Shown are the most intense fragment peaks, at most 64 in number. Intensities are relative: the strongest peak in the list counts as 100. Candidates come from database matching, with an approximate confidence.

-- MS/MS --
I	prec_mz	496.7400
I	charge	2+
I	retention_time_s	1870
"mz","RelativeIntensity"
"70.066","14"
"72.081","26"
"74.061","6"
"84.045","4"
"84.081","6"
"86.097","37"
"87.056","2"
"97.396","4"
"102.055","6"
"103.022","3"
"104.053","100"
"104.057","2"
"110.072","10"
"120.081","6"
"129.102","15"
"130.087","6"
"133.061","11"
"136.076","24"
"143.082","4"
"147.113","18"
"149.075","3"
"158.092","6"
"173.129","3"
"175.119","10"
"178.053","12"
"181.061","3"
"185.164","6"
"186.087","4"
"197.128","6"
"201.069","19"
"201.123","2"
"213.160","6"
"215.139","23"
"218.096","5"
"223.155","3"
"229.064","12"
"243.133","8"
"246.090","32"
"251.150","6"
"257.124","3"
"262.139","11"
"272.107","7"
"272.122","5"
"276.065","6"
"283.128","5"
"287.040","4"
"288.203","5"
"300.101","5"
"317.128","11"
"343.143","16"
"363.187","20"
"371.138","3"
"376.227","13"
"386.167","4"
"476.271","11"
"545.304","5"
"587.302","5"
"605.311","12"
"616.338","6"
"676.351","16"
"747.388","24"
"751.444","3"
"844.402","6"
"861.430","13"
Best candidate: MNAAEITDK, 99%
PTMs: none; Monoisotopic mass: 991.4644 Da; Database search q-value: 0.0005; Measured neutral mass: 991.465 Da; Termini: one end was not made by the enzyme
Assigned peaks: imm(M) 104.053; imm(L/I) 86.097; b2 246.090; y7 747.388; internal IT 215.139; y3 363.187; y1 147.113; y6 676.351; y1-H2O 129.102; y8 861.430; b2-NH3 229.064; y5 605.311; y4 476.271; b3 317.128; y2 262.139; internal EI 243.133; imm(E) 102.055; imm(K-NH3) 84.081; y8-NH3 844.402; internal NA-CO 158.092; internal IT-H2O 197.128; y1-NH3 130.087; imm(T) 74.061; internal AAE 272.122; a2 218.096; y5-H2O 587.302; b3-NH3 300.101; internal NA 186.087; internal NAAE 386.167; imm(E-H2O) 84.045; internal AA 143.082; b4-NH3 371.138; internal NAA 257.124; imm(N) 87.056

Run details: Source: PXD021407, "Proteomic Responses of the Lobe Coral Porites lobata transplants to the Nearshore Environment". The biological material was derived from Porites lobata. The proteins had been digested by trypsin. Instrument = Q Exactive; fragmentation = HCD.